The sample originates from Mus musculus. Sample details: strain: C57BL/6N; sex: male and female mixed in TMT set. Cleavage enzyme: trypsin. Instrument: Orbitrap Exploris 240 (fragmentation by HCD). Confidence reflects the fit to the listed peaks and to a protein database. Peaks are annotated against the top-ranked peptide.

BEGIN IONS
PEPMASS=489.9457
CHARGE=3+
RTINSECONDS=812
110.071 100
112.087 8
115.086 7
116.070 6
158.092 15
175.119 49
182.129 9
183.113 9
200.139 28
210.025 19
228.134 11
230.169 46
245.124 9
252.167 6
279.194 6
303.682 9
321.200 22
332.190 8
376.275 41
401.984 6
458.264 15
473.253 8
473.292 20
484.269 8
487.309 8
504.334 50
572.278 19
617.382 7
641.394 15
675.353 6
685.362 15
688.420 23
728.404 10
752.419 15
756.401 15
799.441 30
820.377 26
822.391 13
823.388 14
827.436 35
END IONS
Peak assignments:
| m/z | ion |
|---|---|
| 376.275 | y_1 |
| 504.334 | y_2 |
| 641.394 | y_3 |
| 321.200 | y_3(2+) |
| 572.278 | b_5 |
| 685.362 | b_6 |
| 756.401 | b_7 |
| 827.436 | b_8 |
| 487.309 | y_2-NH3 |
| 728.404 | a_7 |
| 799.441 | a_8 |
| 484.269 | p-NH3(3+) |
| 110.071 | imm(H) |
| 112.087 | imm(R-NH3) |
| 230.169 | tag ion |
First choice: RAQSELAAHQK[TMT6plex] [confident]
Molecular formula: C59[13C]4H107N20[15N]O19 | Precursor error: -0.3 ppm | Observed mass: 1466.815 Da